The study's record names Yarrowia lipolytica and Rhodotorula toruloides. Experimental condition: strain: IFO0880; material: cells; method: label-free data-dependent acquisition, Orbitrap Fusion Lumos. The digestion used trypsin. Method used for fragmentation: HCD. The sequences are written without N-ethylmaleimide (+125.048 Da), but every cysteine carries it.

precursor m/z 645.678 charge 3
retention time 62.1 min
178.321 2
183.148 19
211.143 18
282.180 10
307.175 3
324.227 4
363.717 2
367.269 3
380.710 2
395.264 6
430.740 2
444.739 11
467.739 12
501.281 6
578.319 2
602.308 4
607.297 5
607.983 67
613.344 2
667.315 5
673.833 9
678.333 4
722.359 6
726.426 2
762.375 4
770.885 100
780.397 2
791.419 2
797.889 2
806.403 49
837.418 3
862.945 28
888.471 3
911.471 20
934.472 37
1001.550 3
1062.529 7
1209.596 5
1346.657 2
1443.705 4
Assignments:
y5	667.315
y6 +L	780.397
y7 +G	837.418
y8 +P	934.472
y8 2+	467.739
y9 +Q	1062.529
y10 +F	1209.596
y11 +H	1346.657
y11 2+	673.833
y12 +P	1443.705
y12 2+	722.359
y13 2+ +P	770.885
y14 2+ +A	806.403
y15 2+ +L	862.945
y16 2+ +P	911.471
y16 3+	607.983
b2 +LP	211.143
b3 +L	324.227
b4 +A	395.264
b7 +PPH	726.426
b7 2+	363.717
b9 +FQ	1001.550
b9 2+	501.281
b11 2+ +PG	578.319
y14-NH3 2+	797.889
a2	183.148
a4	367.269
internal-PLA	282.180
internal-PPHFQ	607.297
internal-PLAPPH	613.344
Plausible peptides:
1. LPLAPPHFQPGLNSYQR	0.99
Formula: C90H135N25O23; Backbone bonds with an ion: 12 of 16; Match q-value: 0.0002; Precursor neutral mass: 1934.012 Da; Order not fixed by the main ion series: N13-R17